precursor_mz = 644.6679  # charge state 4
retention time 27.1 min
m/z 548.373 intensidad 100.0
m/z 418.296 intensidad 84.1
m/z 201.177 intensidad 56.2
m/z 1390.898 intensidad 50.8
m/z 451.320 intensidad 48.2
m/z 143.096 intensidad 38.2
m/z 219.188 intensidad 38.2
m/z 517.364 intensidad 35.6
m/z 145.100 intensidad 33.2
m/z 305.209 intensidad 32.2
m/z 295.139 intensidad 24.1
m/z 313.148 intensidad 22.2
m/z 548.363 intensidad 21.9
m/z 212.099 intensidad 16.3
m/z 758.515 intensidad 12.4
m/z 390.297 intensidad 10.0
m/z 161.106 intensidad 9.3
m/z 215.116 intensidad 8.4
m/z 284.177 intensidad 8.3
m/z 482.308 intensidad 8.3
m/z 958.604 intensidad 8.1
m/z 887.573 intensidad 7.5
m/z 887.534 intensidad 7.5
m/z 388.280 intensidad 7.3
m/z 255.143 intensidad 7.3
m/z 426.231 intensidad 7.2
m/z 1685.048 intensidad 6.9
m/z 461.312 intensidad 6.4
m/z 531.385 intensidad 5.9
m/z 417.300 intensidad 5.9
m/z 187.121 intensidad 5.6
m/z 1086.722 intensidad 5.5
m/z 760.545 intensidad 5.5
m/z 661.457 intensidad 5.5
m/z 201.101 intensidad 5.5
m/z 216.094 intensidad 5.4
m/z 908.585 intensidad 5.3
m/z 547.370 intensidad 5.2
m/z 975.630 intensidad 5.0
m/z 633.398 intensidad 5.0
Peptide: [iTRAQ8plex]-IVQIEAK[iTRAQ8plex]PNTLVLPK[iTRAQ8plex] 99%
Modifications: an iTRAQ 8-plex tag on the N-terminus, an iTRAQ 8-plex tag on K7 and an iTRAQ 8-plex tag on K15
Elemental formula: C98[13C]21H207N28[15N]3O30
Error: +7.1 ppm
Matched intensity: 47%
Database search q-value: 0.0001
Observed mass: 2574.642 Da
Assignments: {"a1": 390.297, "b1": 418.296, "y1": 451.320, "b2": 517.364, "y2": 548.373, "y3": 661.457, "b4": 758.515, "b5": 887.534, "b6": 958.604, "b7": 1390.898, "b10-H2O": 1685.048}

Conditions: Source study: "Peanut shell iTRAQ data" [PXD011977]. Sample organism: Arachis hypogaea. Experimental condition: run type: fraction series; material: shell; extract: high-pH reversed-phase peptide fraction; itraq channels: mixed treatment conditions. Digest: trypsin. Mass spectrometer used: TripleTOF 5600.